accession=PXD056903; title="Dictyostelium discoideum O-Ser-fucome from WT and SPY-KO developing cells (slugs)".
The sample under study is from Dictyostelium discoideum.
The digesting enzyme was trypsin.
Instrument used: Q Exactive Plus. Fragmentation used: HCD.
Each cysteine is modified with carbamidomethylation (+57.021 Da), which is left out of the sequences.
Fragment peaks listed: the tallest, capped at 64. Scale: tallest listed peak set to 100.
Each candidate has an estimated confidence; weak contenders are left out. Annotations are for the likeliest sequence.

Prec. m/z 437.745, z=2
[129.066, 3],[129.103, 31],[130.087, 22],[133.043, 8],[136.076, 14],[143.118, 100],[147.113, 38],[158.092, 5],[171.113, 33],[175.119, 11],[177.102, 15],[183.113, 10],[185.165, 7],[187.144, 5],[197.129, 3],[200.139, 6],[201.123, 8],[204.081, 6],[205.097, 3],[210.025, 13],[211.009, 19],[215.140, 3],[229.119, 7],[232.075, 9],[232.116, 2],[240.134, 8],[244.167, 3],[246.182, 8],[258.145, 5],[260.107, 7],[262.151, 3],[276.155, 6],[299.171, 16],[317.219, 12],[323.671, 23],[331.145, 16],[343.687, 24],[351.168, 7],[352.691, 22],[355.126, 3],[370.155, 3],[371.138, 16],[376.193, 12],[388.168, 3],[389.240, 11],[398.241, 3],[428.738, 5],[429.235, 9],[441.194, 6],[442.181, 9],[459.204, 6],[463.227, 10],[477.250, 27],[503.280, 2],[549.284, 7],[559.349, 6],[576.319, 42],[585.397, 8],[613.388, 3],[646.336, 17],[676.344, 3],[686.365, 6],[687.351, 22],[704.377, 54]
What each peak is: 143.118 a2 | 704.377 y6 | 576.319 y5 | 147.113 y1 | 171.113 b2 | 129.103 y1-H2O | 477.250 y4 | 352.691 y6(2+) | 687.351 y6-NH3 | 130.087 y1-NH3 | 299.171 b3 | 331.145 int(VCA) | 317.219 y3 | 429.235 precursor-NH3(2+) | 232.075 int(CA) | 133.043 Imm-C(cam) | 246.182 y2 | 260.107 int(VC) | 459.204 int(QVCA) | 204.081 int(CA-CO) | 428.738 precursor-H2O(2+) | 398.241 b4 | 388.168 int(QVC)
Match: GLQVCAVK
Match probability: 0.99
Modifications: only the fixed ones | Monoisotopic mass: 873.4742 Da | Protein match: 60 kDa heat shock protein, mitochondrial (hspA, Q54J97) | Position in protein: 286-293 | Neutral mass: 873.475 Da